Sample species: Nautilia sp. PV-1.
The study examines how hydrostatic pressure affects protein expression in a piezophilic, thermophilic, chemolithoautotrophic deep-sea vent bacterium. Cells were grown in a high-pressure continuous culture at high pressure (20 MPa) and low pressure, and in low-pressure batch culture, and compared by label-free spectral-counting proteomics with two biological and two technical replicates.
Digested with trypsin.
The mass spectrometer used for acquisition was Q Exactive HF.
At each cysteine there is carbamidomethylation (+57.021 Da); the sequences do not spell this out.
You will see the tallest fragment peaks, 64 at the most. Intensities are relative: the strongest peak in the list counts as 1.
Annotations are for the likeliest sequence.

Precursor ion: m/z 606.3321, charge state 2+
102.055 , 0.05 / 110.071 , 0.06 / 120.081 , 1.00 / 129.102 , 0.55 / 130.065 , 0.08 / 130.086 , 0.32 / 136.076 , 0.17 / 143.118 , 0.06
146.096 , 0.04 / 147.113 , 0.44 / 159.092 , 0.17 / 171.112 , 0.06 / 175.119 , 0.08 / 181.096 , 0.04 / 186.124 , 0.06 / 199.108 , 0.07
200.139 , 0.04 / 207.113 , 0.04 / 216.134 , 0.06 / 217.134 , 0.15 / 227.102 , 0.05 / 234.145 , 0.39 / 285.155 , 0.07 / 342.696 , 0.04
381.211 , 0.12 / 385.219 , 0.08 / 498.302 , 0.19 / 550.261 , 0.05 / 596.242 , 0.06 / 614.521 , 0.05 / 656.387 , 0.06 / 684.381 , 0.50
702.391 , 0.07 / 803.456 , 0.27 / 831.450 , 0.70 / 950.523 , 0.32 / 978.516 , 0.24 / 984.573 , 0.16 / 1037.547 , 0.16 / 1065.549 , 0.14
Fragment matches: 147.113 y(1); 234.145 y(2); 381.211 y(3); 385.219 b(3); 498.302 b(4); 684.381 b(5); 342.696 b(5) 2+; 831.450 b(6); 978.516 b(7); 1065.549 b(8); 129.102 y(1)-H2O; 130.086 y(1)-NH3; 216.134 y(2)-H2O; 1037.547 y(8)-H2O; 656.387 a(5); 803.456 a(6); 950.523 a(7); 102.055 E immonium; 120.081 F immonium; 159.092 W immonium
Best hit: RVEIWFFSK
Assignment confidence: high
Modified residues: none; Formula: C60H86N14O13; Monoisotopic mass: 1210.6499 Da; Mass error: -0.2 ppm; Explained intensity: 80%; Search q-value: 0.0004; Protein match: OmpA/MotB (NAMH_1161, B9LA99); Residues: 232-240; Neutral mass: 1210.650 Da; Stretches of unproven order: R1-E3